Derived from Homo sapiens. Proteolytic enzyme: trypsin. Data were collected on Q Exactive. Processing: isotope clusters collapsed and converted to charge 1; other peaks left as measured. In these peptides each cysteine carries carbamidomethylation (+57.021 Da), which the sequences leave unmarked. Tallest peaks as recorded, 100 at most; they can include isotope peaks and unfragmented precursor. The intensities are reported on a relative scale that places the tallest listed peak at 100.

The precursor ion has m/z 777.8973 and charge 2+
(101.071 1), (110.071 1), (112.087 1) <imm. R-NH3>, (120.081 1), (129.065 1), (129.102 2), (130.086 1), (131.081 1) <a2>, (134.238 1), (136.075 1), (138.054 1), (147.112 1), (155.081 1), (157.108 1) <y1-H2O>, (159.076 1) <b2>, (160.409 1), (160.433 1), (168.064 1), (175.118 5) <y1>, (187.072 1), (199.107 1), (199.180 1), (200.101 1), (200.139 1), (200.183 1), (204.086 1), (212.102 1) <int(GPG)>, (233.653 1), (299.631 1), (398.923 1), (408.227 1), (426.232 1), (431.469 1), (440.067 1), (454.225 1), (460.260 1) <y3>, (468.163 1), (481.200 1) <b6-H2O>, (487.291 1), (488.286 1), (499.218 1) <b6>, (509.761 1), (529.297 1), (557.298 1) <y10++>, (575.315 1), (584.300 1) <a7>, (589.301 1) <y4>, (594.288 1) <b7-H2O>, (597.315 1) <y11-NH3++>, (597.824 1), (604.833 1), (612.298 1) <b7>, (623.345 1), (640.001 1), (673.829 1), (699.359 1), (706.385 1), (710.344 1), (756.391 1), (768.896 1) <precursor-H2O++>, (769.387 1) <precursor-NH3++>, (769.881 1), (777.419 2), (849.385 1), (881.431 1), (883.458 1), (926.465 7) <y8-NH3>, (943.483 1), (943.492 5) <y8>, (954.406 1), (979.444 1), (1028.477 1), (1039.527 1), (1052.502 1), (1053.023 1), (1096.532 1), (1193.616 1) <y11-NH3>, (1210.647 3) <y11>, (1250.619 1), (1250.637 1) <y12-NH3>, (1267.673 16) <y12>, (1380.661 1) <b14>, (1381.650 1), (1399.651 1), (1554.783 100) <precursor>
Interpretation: SAEGPGLPTGVERER
Posterior probability: 90%
Chemical formula: C64H107N21O24
Monoisotopic mass: 1553.7798 Da
Precursor error: +0.2 ppm
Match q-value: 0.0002